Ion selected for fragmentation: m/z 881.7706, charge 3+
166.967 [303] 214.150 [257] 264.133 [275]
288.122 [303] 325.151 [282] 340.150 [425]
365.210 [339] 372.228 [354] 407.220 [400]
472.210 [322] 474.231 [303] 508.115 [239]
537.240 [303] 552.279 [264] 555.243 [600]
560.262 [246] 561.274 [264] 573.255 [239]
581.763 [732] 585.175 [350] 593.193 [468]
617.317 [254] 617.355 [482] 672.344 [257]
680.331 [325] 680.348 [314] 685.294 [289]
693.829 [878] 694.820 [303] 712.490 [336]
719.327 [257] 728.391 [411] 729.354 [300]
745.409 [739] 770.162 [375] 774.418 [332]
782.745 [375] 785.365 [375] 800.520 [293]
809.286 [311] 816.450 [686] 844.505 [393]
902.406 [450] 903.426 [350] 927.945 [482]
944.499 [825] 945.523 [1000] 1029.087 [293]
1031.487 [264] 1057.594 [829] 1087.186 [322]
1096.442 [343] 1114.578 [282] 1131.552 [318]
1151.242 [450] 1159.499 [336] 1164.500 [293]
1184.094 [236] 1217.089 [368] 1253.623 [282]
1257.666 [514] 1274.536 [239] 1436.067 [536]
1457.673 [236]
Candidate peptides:
1) [+57.0215]-LDGETTDLQDQIAELQAQIDELK	35%
Precursor neutral mass: 2642.290 Da
Fragment annotation: 288.12 [GET internal], 325.15 [b3-H2O], 472.21 [b4], 555.24 [b5-H2O], 573.26 [b5], 617.36 [y5], 728.39 [y6-NH3], 745.41 [y6], 816.45 [y7], 902.41 [b8], 944.50 [y8], 1057.59 [y9], 1257.67 [y11], 1457.67 [b13]

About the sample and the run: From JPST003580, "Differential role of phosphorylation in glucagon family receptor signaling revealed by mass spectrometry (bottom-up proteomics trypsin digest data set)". Sample source (organism): Homo sapiens. Sample details: strain: FreeStyle 293-F; material: cells; treatment: vehicle (DMSO); time: 10 min. Digested with trypsin.